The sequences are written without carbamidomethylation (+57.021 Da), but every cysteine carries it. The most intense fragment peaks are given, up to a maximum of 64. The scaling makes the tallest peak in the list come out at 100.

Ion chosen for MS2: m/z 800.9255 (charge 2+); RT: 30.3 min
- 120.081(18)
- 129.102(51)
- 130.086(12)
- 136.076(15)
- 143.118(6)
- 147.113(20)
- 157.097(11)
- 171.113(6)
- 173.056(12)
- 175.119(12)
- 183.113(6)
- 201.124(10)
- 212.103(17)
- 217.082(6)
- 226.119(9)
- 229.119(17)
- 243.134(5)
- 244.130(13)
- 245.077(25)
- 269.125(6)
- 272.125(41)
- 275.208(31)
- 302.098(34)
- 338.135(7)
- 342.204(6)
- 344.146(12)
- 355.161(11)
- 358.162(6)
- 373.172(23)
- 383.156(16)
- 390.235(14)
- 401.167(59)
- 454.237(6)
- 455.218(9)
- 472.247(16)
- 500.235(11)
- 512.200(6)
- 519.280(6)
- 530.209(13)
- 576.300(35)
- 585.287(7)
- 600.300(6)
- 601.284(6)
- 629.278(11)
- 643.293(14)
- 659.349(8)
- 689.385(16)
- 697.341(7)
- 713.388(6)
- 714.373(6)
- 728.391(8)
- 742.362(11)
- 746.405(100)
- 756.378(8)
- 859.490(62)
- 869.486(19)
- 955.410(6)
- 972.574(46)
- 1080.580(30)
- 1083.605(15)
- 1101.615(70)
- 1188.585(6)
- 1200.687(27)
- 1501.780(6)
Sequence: VGDEVEILGLGEDKK (0.99)
Mods: none
Formula: C69H117N17O26
Precursor error: +0.5 ppm
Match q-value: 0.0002
Observed mass: 1599.836 Da
Order not fixed by the main ion series: none
Peak identities: 147.113 y1; 275.208 y2; 390.235 y3; 519.280 y4; 576.300 y5; 689.385 y6; 746.405 y7; 859.490 y8; 972.574 y9; 1101.615 y10; 1200.687 y11; 1501.780 y14; 157.097 b2; 272.125 b3; 401.167 b4; 500.235 b5; 629.278 b6; 742.362 b7; 130.086 y1-NH3; 728.391 y7-H2O; 1083.605 y10-H2O; 714.373 y13-NH3++; 383.156 b4-H2O; 129.102 a2; 244.130 a3; 373.172 a4; 601.284 a6; 143.118 internal LG-CO; 171.113 internal LG; 173.056 internal GD; 201.124 internal EV-CO; 217.082 internal DE-CO; 229.119 internal EV; 243.134 internal EI; 245.077 internal DE; 302.098 internal GDE; 342.204 internal VEI; 344.146 internal DEV; 358.162 internal EVE

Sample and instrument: Enzyme: trypsin. Acquired on Q Exactive HF with HCD.